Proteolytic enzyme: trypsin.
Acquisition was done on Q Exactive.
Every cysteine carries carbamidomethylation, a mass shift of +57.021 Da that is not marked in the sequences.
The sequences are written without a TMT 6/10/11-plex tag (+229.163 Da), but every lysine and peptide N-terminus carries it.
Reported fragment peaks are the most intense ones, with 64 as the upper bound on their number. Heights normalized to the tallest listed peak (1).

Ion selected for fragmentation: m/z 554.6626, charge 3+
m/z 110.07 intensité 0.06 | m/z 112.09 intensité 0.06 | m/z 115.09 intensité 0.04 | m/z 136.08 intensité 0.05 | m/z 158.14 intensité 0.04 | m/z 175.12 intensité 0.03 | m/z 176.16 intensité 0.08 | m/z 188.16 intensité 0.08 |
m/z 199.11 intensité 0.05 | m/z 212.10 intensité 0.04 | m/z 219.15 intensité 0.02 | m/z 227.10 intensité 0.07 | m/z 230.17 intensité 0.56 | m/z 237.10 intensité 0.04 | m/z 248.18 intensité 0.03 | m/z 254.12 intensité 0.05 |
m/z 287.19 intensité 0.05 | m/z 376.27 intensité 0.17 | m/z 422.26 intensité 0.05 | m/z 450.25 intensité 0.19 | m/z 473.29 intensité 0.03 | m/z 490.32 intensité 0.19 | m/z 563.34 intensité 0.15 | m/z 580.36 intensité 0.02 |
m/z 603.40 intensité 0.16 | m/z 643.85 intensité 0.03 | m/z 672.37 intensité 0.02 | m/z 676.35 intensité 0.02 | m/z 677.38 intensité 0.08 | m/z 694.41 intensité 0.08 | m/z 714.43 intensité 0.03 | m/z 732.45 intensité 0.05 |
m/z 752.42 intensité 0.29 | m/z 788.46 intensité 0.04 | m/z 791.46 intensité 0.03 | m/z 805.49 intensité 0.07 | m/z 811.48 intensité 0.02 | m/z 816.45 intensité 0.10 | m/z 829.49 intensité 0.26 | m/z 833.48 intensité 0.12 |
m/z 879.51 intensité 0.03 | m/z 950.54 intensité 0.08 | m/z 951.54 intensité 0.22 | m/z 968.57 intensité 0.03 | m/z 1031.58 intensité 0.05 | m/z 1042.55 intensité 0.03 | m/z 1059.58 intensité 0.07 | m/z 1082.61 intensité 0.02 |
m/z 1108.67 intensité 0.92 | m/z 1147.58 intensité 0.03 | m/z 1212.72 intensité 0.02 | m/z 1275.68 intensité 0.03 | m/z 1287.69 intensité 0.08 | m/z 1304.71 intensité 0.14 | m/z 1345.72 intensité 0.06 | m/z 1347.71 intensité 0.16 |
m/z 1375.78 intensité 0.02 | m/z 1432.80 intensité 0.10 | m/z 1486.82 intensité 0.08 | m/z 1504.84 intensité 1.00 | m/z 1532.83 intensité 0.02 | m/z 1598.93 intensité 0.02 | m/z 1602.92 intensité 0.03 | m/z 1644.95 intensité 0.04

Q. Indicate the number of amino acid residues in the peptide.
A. Residue count: 10.

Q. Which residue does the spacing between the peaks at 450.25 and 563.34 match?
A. The spacing comes out at 113.09. That corresponds to leucine or isoleucine (L/I), residue mass 113.08.

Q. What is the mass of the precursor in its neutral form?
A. 1660.966 Da. Working: subtract the proton mass 1.00728 from the m/z, then multiply by 3.

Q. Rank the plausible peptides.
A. GYLNRPELNK
ID confidence: 99%

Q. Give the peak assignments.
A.
* 112.09 = R-17 immonium
* 136.08 = Y immonium
* 230.17 = tag ion
* 287.19 = b1
* 376.27 = y1
* 422.26 = a2
* 450.25 = b2
* 473.29 = y2-17
* 490.32 = y2
* 563.34 = b3
* 603.40 = y3
* 643.85 = b9^2
* 677.38 = b4
* 714.43 = y4-18
* 732.45 = y4
* 805.49 = a5
* 811.48 = y5-18
* 816.45 = b5-17
* 829.49 = y5
* 833.48 = b5
* 968.57 = y6-17
* 1031.58 = a7
* 1042.55 = b7-17
* 1059.58 = b7
* 1082.61 = y7-17
* 1212.72 = y8
* 1375.78 = y9

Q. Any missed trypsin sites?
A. No missed sites.

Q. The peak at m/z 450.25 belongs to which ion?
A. The peak at m/z 450.25 comes from b2, that is, the first 2 residues (GY), charge 1+.

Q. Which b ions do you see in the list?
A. b1, b2, b3, b4, b5, b7 and b9.